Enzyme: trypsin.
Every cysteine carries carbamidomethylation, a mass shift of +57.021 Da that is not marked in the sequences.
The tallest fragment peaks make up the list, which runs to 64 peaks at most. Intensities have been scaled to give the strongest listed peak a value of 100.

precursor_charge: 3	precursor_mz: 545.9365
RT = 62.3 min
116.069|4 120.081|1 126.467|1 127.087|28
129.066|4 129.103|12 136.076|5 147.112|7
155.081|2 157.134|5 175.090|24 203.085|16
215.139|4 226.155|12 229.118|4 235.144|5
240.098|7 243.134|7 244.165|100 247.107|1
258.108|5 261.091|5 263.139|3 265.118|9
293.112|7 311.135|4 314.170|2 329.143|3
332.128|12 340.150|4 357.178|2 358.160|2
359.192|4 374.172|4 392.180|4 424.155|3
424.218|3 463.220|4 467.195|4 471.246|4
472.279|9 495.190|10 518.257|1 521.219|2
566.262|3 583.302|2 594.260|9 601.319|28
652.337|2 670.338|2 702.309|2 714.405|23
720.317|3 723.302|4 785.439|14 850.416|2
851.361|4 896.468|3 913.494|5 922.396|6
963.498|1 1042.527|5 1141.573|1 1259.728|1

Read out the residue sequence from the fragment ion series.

The precursor m/z of 545.9365 at charge 3+ translates to a neutral mass of 1634.788 Da.

Stepping through the y ions from the C-terminus, beginning from water plus a proton (19.018):
y1 147.112: +128.094 = K
y2 244.165: +97.053 = P
y3 359.192: +115.027 = D
y4 472.279: +113.087 = L/I
y5 601.319: +129.040 = E
y6 714.405: +113.086 = L/I
y7 785.439: +71.034 = A
y8 913.494: +128.055 = Q
Remaining mass between the last y ion and MH+: 722.30 = a stretch that the mass alone does not identify

b ladder as read from the N-terminus, with a proton (1.007) as the base:
b2 203.085: +202.078 = a gap, perhaps A + M, or D + S, or T + T
b3 332.128: +129.043 = E
b4 495.190: +163.062 = Y
b5 594.260: +99.070 = V
b6 723.302: +129.042 = E
b7 851.361: +128.059 = Q
b8 922.396: +71.035 = A

Result: <gap 202.078>EYVEQALELDPK, incomplete where a mass is shown. Mass does not tell L from I, so L stands for either.

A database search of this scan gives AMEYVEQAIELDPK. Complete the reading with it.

202.078 Da is AM, whose residues add up to 202.078.
The peptide's calculated mass is 1634.786 Da.

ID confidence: confident
Peak assignments: [(129.103, "y1-H2O"), (136.076, "Imm-Y"), (147.112, "y1"), (175.090, "a2"), (203.085, "b2"), (215.139, "int. IE-CO"), (226.155, "y2-H2O"), (229.118, "int. VE"), (235.144, "int. YV-CO"), (240.098, "int. EQ-H2O"), (243.134, "int. IE"), (244.165, "y2"), (258.108, "int. EQ"), (261.091, "int. ME"), (263.139, "int. YV"), (265.118, "int. EY-CO"), (293.112, "int. EY"), (311.135, "int. EQA-H2O"), (314.170, "int. AIE"), (329.143, "int. EQA"), (332.128, "b3"), (340.150, "int. ELD-H2O"), (357.178, "int. VEQ"), (358.160, "int. ELD"), (359.192, "y3"), (374.172, "int. EYV-H2O"), (392.180, "int. EYV"), (424.155, "int. MEY"), (467.195, "a4"), (471.246, "int. IELD"), (472.279, "y4"), (495.190, "b4"), (566.262, "a5"), (583.302, "y5-H2O"), (594.260, "b5"), (601.319, "y5"), (714.405, "y6"), (723.302, "b6"), (785.439, "y7"), (851.361, "b7"), (896.468, "y8-NH3"), (913.494, "y8"), (922.396, "b8")]